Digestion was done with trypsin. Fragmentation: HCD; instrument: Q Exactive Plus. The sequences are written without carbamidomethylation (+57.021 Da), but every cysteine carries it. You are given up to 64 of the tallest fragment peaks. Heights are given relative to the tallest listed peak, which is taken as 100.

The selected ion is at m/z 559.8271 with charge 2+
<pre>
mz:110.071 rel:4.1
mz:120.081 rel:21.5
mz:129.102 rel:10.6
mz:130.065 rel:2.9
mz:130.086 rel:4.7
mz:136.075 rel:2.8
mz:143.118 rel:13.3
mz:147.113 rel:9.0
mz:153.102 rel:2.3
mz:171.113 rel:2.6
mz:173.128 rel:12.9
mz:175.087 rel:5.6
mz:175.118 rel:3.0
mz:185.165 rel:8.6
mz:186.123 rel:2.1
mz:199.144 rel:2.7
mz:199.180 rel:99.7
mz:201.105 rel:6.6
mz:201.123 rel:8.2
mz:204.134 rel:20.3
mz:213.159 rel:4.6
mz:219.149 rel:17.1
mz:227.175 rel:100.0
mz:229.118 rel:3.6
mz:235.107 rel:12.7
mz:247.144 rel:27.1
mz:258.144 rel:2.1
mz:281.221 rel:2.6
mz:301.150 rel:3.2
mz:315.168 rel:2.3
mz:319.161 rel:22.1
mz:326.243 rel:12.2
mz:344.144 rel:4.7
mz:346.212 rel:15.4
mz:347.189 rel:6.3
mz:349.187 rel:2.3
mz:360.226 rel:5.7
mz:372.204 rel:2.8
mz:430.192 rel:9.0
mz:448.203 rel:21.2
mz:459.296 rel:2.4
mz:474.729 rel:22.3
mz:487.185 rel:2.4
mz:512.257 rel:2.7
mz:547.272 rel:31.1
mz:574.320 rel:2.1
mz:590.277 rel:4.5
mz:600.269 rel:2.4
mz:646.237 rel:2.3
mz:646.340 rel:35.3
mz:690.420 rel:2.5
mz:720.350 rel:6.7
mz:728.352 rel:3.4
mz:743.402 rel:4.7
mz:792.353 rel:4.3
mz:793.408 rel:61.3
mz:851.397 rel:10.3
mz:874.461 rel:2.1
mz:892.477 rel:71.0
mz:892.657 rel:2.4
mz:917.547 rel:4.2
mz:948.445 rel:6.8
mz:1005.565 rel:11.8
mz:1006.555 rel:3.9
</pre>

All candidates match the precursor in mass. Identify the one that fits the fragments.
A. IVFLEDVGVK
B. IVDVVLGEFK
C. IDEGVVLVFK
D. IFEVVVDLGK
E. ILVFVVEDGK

ILVFVVEDGK, labeled E.

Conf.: almost certain
Peak annotations: 120.08: immonium F; 129.10: y1-H2O; 130.09: y1-NH3; 147.11: y1; 185.17: int(LV-CO); 186.12: y2-H2O; 199.14: int(VV); 199.18: a2; 201.12: int(VE-CO); 204.13: y2; 213.16: int(LV); 219.15: int(VF-CO); 227.18: b2; 229.12: int(VE); 247.14: int(VF); 301.15: y3-H2O; 319.16: y3; 326.24: b3; 344.14: int(VED); 346.21: int(VFV); 360.23: int(LVF); 430.19: y4-H2O; 448.20: y4; 459.30: int(LVFV); 547.27: y5; 646.34: y6; 793.41: y7; 874.46: y8-H2O; 892.48: y8; 1005.57: y9